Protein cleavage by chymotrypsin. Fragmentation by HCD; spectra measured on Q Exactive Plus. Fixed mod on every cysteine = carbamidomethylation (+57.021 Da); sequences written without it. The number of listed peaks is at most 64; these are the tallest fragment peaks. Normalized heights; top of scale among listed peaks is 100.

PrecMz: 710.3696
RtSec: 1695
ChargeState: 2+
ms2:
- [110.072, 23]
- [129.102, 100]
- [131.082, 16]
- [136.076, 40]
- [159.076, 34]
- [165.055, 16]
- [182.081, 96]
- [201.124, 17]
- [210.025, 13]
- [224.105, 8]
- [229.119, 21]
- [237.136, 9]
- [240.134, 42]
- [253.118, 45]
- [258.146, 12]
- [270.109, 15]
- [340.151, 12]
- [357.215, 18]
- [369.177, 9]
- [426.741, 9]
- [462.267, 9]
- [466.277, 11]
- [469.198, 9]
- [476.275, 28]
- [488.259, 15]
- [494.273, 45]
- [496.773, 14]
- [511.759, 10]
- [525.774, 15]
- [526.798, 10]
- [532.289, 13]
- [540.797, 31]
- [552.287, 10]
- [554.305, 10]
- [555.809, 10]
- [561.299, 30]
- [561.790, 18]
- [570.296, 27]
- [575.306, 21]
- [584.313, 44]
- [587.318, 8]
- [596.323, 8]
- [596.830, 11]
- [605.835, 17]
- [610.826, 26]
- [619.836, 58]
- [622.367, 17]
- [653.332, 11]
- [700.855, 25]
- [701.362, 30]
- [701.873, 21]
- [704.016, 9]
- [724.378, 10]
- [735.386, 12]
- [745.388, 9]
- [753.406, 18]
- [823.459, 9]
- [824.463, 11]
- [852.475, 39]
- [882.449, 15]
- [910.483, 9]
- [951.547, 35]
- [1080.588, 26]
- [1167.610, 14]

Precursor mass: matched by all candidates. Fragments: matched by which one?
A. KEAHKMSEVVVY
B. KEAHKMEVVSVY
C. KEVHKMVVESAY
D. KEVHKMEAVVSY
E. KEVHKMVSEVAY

The peptide is KEVHKMVVESAY (C). Count the b and y ions that match: 4 for A, 4 for B, 18 for C, 8 for D and 12 for E.

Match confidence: very high, 99%
Annotated peaks: 110.072 is imm H, 131.082 is internal SA-CO, 136.076 is imm Y, 159.076 is internal SA, 182.081 is y1, 201.124 is internal EV-CO, 229.119 is internal EV, 237.136 is internal VH, 240.134 is b2-H2O, 253.118 is y2, 258.146 is b2, 340.151 is y3, 357.215 is b3, 426.741 is b7²⁺, 466.277 is a4, 469.198 is y4, 476.275 is b8²⁺, 494.273 is b4, 532.289 is b9-NH3²⁺, 540.797 is b9²⁺, 575.306 is b10-H2O²⁺, 584.313 is b10²⁺, 610.826 is b11-H2O²⁺, 619.836 is b11²⁺, 622.367 is b5, 701.362 is p-H2O²⁺, 753.406 is b6, 852.475 is b7, 951.547 is b8, 1080.588 is b9, 1167.610 is b10